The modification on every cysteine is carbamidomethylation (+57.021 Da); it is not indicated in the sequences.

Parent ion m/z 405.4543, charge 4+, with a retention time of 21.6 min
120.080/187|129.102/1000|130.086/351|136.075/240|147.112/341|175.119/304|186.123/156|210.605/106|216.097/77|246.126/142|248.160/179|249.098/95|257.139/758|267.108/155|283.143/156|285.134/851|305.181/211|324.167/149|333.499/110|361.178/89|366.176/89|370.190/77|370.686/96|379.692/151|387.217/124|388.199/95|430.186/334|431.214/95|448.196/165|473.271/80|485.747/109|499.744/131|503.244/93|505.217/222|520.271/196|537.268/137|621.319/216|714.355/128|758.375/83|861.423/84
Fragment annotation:
y1 +K	147.112
y2 +T	248.160
y3 +G	305.181
y5 +NT	520.271
y6 +T	621.319
y7 +H	758.375
y7(2+)	379.692
b2 +HF	285.134
b3 +Y	448.196
b4 +G	505.217
b7 +KVE	861.423
b7(2+)	431.214
b8(2+) +H	499.744
b8(3+)	333.499
y1-H2O	129.102
y1-NH3	130.086
y5-NH3	503.244
y7-H2O(2+)	370.686
b3-H2O	430.186
a2	257.139
internal GK	186.123
internal TN	216.097
internal EH-H2O	249.098
internal EH	267.108
internal VEH	366.176
F immonium	120.080
Y immonium	136.075
Candidate peptides: {"HFYGKVEHTNTGTK": "firm, 99%"}
Mods: none; Calculated mass: 1617.7900 Da; Precursor error: -1.1 ppm; Cleavages seen: 9 of 13; From protein: Glycogen phosphorylase, liver form (PYGL, P06737); Location: 202-215; Organism: Homo sapiens; Neutral mass: 1617.788 Da; Order not shown by the fragments: H1-F2, K5-E7, N10-T11

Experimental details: The sample was obtained from Homo sapiens. The sample: clinical group: histologically normal; time: fetal; material: liver; extract: basic reversed-phase peptide fractionation; method: basic reversed-phase fractionation, LTQ Orbitrap Elite; fraction: 31. Fragmentation method: HCD.